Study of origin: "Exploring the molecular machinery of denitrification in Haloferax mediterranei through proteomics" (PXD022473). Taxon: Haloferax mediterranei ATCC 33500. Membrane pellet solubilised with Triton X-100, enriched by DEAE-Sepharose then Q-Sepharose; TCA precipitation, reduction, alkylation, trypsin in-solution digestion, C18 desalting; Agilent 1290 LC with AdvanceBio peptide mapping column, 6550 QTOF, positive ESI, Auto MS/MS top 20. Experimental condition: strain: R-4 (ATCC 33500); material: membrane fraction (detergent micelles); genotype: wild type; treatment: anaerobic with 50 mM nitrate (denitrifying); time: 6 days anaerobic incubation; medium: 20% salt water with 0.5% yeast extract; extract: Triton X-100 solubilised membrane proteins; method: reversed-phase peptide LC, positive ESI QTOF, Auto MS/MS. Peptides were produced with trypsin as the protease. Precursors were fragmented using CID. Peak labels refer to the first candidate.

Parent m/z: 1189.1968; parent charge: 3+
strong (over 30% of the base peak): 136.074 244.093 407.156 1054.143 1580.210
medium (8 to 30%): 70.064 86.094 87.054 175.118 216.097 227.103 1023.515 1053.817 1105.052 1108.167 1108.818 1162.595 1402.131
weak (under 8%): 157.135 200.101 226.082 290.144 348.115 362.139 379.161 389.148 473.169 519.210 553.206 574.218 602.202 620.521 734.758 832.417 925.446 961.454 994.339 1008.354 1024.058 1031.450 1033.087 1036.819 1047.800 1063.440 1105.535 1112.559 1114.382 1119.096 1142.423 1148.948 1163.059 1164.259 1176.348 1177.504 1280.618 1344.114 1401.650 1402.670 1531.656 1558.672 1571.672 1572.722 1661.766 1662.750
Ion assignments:
y1	175.12
y2	290.14
y4	519.21
y7	832.42
y8	961.45
y15^2	925.45
y17^2	1023.52
y18^2	1105.05
y22^2	1344.11
y23^2	1401.65
y26^2	1580.21
y27^2	1661.77
y27^3	1108.17
b2	244.09
b3	407.16
b8	1008.35
y26-17^2	1571.67
b2-18	226.08
b3-18	389.15
b26-17^2	1572.72
a1	87.05
a2	216.10
a3	379.16
PE internal	227.10
PEMD internal	473.17
immonium P	70.06
immonium L/I	86.09
immonium Y	136.07
Sequence: NEYPEMDESFDYPVFHYTQLVETLVNDDR
Confidence in the match: probable, 90%
Mods: none
Molecular formula: C159H225N37O55S
Theoretical neutral mass: 3564.5667 Da
Bonds covered: 13 of 28
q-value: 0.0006
Protein: 4Fe-4S dicluster domain-containing protein (hdrD, I3R150)
Organism: Haloferax mediterranei
Residues whose order the peaks leave open: N1-E2, P4-M6, S9-D11, P13-V14, F15-V21, T23-V25, N26-D27